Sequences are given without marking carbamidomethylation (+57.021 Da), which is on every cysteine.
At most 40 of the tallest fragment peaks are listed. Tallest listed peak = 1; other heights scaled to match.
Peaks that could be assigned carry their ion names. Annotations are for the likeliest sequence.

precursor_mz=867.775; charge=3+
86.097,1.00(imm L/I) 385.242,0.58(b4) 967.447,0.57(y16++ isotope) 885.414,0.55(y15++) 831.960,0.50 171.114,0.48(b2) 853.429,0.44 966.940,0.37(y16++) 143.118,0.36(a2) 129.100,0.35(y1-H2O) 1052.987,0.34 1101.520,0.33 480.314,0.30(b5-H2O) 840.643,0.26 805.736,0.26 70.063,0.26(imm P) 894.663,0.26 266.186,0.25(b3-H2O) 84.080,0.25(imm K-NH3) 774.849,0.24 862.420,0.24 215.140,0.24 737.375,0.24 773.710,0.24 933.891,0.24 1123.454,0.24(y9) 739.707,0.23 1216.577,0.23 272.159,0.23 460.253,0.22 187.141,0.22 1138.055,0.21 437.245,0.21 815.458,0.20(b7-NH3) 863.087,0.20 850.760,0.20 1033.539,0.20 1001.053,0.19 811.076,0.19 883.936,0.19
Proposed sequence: GILTLK[Carbamyl]YPIEHGIVSNWDDMEK
P(correct): 40%
Other contenders: n/a
Measured neutral mass: 2600.303 Da

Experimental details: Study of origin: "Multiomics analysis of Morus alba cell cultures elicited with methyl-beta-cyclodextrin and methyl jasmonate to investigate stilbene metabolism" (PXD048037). The material is from Morus alba. Sample conditions: material: suspension culture cells; extract: total protein, phenol extraction, tryptic digest. Protease: trypsin. The mass spectrometer used was 6550 iFunnel Q-TOF LC/MS, with CID as the fragmentation method.